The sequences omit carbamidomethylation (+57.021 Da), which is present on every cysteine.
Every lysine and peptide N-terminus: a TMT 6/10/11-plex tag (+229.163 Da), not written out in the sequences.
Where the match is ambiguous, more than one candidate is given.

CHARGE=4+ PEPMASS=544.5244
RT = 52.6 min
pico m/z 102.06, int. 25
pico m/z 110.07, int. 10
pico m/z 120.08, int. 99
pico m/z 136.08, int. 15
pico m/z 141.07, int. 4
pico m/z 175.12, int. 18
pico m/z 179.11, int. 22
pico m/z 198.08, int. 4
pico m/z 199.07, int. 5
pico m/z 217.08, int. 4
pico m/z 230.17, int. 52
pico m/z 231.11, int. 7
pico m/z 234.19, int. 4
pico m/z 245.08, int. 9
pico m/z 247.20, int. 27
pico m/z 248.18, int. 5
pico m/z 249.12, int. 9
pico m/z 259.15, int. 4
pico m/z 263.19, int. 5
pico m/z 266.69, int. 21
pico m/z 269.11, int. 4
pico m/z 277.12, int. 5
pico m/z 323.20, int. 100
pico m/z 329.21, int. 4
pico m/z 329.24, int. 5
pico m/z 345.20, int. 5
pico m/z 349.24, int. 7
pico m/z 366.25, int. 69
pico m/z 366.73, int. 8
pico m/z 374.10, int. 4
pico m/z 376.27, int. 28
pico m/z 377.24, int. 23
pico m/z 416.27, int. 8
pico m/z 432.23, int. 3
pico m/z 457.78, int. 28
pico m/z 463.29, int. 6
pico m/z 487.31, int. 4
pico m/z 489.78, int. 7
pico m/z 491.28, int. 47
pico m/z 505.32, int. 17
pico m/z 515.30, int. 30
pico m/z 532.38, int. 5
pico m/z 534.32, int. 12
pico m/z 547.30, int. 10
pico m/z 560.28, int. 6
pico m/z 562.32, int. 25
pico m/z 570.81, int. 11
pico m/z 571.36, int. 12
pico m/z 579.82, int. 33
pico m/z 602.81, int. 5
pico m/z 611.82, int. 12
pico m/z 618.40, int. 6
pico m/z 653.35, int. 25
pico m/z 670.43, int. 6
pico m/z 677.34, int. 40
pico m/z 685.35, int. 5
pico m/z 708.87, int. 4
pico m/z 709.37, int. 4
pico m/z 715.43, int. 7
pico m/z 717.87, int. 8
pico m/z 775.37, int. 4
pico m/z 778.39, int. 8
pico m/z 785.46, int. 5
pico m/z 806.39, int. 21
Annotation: 120.08 = Imm-F, 230.17 = intact tag, 491.28 = b2, 677.34 = b4, 579.82 = y8-64^2, 515.30 = y7-64^2, 457.78 = y6-64^2, 562.32 = b3, 653.35 = y9-64^2, 102.06 = Imm-E, 377.24 = b1, 266.69 = y2^2, 806.39 = b5, 175.12 = y1, 611.82 = y8^2, 534.32 = a3, 547.30 = y7^2, 416.27 = y5^2, 366.73 = y4^2, 778.39 = a5, 715.43 = y4-17, 349.24 = a1, 489.78 = y6^2, 463.29 = a2, 685.35 = y9^2, 532.38 = y2, 602.81 = y8-18^2
Sequence: FNADEFEDM[Oxidation]VAEKR
Confidence in the match: 0.99
Mods: oxidation on M9
Calculated mass: 2174.0720 Da
Mass error: -1.6 ppm
Share of listed intensity explained: 57%
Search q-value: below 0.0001
Order taken from the database: A11-E12

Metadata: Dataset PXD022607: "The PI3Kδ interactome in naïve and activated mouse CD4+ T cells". The specimen is from Mus musculus. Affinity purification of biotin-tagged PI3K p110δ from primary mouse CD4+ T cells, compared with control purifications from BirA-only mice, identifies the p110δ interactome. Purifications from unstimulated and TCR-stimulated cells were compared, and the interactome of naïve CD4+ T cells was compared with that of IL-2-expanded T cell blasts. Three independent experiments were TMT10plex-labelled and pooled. The proteins were cleaved with trypsin. Note that the data were acquired on Q Exactive Plus with HCD fragmentation.